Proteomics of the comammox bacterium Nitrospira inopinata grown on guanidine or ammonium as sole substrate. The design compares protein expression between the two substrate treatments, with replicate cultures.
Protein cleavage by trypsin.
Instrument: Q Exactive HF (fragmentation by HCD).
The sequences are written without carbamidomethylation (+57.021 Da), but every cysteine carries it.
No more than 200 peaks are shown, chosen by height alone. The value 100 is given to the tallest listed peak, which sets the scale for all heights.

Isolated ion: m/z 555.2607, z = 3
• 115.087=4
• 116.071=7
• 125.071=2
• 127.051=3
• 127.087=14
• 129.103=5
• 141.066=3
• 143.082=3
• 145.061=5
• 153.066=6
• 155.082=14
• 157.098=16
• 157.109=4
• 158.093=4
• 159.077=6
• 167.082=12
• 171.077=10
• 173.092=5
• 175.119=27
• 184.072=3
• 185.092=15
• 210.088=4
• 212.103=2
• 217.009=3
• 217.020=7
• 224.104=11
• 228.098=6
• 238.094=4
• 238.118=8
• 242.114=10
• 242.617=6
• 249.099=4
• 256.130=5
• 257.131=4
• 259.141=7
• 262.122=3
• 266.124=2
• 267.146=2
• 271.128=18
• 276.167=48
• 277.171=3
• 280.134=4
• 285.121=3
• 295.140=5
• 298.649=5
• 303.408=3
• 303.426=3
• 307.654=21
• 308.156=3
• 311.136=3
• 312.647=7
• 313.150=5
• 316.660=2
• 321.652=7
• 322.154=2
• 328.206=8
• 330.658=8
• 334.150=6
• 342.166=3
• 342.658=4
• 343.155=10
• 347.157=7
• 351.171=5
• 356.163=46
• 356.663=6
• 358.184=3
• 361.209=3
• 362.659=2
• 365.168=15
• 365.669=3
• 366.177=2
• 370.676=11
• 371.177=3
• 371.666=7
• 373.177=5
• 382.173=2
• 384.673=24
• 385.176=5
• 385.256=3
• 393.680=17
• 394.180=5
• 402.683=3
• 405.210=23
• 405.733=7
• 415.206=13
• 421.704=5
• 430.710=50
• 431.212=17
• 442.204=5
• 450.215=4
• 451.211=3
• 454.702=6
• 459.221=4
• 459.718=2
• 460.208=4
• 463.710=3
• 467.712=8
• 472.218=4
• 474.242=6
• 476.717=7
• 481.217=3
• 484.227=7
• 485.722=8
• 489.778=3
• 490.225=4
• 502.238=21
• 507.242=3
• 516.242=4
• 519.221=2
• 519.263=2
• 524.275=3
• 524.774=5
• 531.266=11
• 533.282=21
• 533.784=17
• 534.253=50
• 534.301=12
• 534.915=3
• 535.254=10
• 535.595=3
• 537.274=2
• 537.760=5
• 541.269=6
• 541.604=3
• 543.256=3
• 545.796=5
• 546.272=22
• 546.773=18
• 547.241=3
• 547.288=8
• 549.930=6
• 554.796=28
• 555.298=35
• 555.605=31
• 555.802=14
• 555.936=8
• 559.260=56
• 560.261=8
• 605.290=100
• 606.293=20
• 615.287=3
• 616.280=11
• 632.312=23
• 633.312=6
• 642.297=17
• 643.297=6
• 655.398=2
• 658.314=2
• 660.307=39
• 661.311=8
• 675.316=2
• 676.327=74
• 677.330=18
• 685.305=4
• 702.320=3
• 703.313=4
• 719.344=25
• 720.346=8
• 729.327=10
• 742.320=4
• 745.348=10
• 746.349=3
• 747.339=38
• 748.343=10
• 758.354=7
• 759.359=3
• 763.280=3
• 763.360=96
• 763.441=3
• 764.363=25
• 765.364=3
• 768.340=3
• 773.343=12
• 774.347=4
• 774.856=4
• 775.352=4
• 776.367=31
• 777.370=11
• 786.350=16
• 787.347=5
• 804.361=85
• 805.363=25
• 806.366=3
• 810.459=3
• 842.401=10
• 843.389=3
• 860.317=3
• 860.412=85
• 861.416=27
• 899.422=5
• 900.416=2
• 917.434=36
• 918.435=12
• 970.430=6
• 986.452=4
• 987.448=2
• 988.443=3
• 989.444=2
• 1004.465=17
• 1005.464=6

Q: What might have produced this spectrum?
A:
* RGSGGSGTSGPSAAEETR	near certain

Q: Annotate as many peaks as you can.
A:
- 175.119: y1
- 276.167: y2
- 405.210: y3
- 534.253: y4
- 605.290: y5
- 676.327: y6
- 763.360: y7
- 860.412: y8
- 430.710: y8^2
- 917.434: y9
- 459.221: y9^2
- 1004.465: y10
- 358.184: b4
- 415.206: b5
- 502.238: b6
- 559.260: b7
- 280.134: b7^2
- 660.307: b8
- 330.658: b8^2
- 747.339: b9
- 804.361: b10
- 402.683: b10^2
- 451.211: b11^2
- 988.443: b12
- 157.109: y1-H2O
- 158.093: y1-NH3
- 259.141: y2-NH3
- 516.242: y4-H2O
- 658.314: y6-H2O
- 745.348: y7-H2O
- 373.177: y7-H2O^2
- 842.401: y8-H2O
- 843.389: y8-NH3
- 421.704: y8-H2O^2
- 899.422: y9-H2O
- 450.215: y9-H2O^2
- 986.452: y10-H2O
- 616.280: y13-H2O^2
- 484.227: b6-H2O
- 271.128: b7-H2O^2
- 642.297: b8-H2O
- 321.652: b8-H2O^2
- 729.327: b9-H2O
- 365.168: b9-H2O^2
- 786.350: b10-H2O
- 393.680: b10-H2O^2
- 442.204: b11-H2O^2
- 970.430: b12-H2O
- 485.722: b12-H2O^2
- 474.242: a6
- 531.266: a7
- 632.312: a8
- 719.344: a9
- 776.367: a10
- 115.087: internal AA-CO
- 127.051: internal GS-H2O
- 127.087: internal GP-CO
- 141.066: internal GT-H2O
- 143.082: internal AA
- 145.061: internal GS
- 155.082: internal GP
- 157.098: internal PS-CO
- 159.077: internal GT
- 167.082: internal PS-H2O
- 185.092: internal PS
- 224.104: internal SGP-H2O
- 238.118: internal PSA-H2O
- 242.114: internal SGP
- 256.130: internal PSA
- 313.150: internal GPSA
- 277.171: y2+i
- 322.154: b8-H2O^2+i
- 365.669: b9-H2O^2+i
- 394.180: b10-H2O^2+i
- 431.212: y8^2+i
- 459.718: y9^2+i
- 535.254: y4+i
- 560.261: b7+i
- 606.293: y5+i
- 633.312: a8+i
- 643.297: b8-H2O+i
- 661.311: b8+i
- 677.330: y6+i
- 720.346: a9+i
- 746.349: y7-H2O+i
- 748.343: b9+i
- 764.363: y7+i
- 765.364: y7+2i
- 777.370: a10+i
- 787.347: b10-H2O+i
- 805.363: b10+i
- 806.366: b10+2i
- 861.416: y8+i
- 918.435: y9+i
- 987.448: y10-H2O+i
- 989.444: b12+i
- 1005.464: y10+i

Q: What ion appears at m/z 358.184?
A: What appears at m/z 358.184 is b4, namely the first 4 residues (RGSG), charge 1+.

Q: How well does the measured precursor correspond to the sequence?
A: The error is +2.7 ppm relative to the theoretical m/z of 555.2592.